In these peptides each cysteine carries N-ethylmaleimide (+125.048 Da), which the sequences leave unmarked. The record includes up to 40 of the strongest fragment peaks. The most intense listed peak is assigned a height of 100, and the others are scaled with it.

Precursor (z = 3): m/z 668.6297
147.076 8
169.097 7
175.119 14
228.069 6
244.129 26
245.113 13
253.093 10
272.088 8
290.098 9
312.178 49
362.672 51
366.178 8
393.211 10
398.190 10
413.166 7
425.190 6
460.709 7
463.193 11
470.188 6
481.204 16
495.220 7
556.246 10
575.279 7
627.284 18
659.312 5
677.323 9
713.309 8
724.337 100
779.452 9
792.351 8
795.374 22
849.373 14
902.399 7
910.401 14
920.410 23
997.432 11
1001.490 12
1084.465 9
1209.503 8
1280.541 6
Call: EVHDPVDGASSDAPAEDHR [0.99]
PTMs: none | Molecular formula: C81H122N26O34 | Monoisotopic mass: 2002.8617 Da | Intensity explained: 82% | Cleavages seen: 14 of 18 | From protein: 32 kDa GBP (lec-2, Q20684) | Location: 421-439 | Observed mass: 2002.867 Da | Cleavage: one end was not made by the enzyme
Ion assignments:
147.076 8 unassigned
169.097 7 internal AP
175.119 14 y1
228.069 6 unassigned
244.129 26 unassigned
245.113 13 unassigned
253.093 10 internal HD
272.088 8 internal SSD-H2O
290.098 9 internal SSD
312.178 49 y2
362.672 51 y6(2+)
366.178 8 b3
393.211 10 unassigned
398.190 10 y7(2+)
413.166 7 internal PAED
425.190 6 b8(2+)
460.709 7 b9(2+)
463.193 11 b4-H2O
470.188 6 unassigned
481.204 16 b4
495.220 7 b10-H2O(2+)
556.246 10 y4
575.279 7 unassigned
627.284 18 y5
659.312 5 b6-H2O
677.323 9 b6
713.309 8 unassigned
724.337 100 y6
779.452 9 unassigned
792.351 8 b7
795.374 22 y7
849.373 14 b8
902.399 7 b9-H2O
910.401 14 y8
920.410 23 b9
997.432 11 y9
1001.490 12 unassigned
1084.465 9 y10
1209.503 8 b12
1280.541 6 b13

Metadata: Sample from Caenorhabditis elegans. Proteins were digested with trypsin. Instrument and fragmentation method: Q Exactive HF, HCD.